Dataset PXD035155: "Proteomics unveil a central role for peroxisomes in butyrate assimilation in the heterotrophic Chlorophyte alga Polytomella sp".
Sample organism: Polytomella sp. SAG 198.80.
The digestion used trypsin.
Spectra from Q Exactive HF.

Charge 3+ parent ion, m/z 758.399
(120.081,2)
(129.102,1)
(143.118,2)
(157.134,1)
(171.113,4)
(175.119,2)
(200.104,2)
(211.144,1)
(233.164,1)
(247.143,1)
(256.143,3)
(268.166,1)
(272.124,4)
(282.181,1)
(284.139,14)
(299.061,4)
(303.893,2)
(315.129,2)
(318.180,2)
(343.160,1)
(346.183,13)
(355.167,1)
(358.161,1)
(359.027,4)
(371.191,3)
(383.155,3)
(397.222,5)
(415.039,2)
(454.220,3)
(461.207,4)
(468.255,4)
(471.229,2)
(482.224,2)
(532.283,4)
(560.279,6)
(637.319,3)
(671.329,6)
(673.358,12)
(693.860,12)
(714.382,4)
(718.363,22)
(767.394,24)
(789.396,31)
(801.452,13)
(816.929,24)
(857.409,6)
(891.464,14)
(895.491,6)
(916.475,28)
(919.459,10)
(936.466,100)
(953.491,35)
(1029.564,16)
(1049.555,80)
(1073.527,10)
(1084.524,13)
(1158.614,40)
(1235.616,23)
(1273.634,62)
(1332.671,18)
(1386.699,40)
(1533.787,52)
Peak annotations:
| m/z | ion |
|---|---|
| 175.119 | y1 |
| 346.183 | y3 |
| 461.207 | y4 |
| 560.279 | y5 |
| 673.358 | y6 |
| 801.452 | y7 |
| 916.475 | y8 |
| 1029.564 | y9 |
| 1158.614 | y10 |
| 1273.634 | y11 |
| 637.319 | y11++ |
| 1386.699 | y12 |
| 693.860 | y12++ |
| 1533.787 | y13 |
| 767.394 | y13++ |
| 816.929 | y14++ |
| 171.113 | b2 |
| 272.124 | y5-NH3++ |
| 143.118 | a2 |
| 200.104 | int. AQ |
| 247.143 | int. VF |
| 315.129 | int. AQD |
| 358.161 | int. IDE |
| 371.191 | int. DGVV |
| 120.081 | F immonium |
Sequence: VAAQDGVVFIDEIDKIVDGNR
Probability: 0.99
Mods: none
Molecular formula: C99H161N27O34
Cleavages seen: 14 of 20
Measured neutral mass: 2272.175 Da
Order not shown by the fragments: V1-A2, A3-V7, G19-N20